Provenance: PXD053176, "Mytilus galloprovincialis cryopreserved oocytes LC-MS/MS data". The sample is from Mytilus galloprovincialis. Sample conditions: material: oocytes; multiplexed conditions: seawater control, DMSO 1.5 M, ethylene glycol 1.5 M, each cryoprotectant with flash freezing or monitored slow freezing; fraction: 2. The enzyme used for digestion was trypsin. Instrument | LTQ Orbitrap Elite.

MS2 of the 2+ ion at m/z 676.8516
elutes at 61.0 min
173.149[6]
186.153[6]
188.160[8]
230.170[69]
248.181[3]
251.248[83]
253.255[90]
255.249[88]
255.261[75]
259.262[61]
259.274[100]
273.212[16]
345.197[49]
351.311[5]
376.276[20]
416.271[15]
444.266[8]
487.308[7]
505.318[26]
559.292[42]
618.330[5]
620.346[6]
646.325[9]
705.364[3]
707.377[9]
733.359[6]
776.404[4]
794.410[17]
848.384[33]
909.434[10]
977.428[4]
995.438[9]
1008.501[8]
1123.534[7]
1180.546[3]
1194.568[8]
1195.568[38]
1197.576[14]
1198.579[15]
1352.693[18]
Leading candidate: (tmt)-DVDSSDEK(tmt)
Conf.: 0.99
Alternatives: -
Precursor mass error: +1.0 ppm | Share of listed intensity explained: 37% | Backbone bonds with an ion: 7 of 7 | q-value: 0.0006 | Source protein: Vitellogenin (MGAL_10B083961, A0A8B6F3S5) | Protein positions: 2000-2007 | Taxon: Mytilus galloprovincialis | Observed mass: 1351.689 Da | Residues whose order the peaks leave open: none
Ion assignments:
intact tag	230.170
b1	345.197
y1	376.276
a2	416.271
b2	444.266
y2-H2O	487.308
y2	505.318
b3	559.292
a4	618.330
y3	620.346
b4	646.325
a5	705.364
y4	707.377
b5	733.359
y5-H2O	776.404
y5	794.410
b6	848.384
y6	909.434
b7	977.428
y7	1008.501
p	1352.693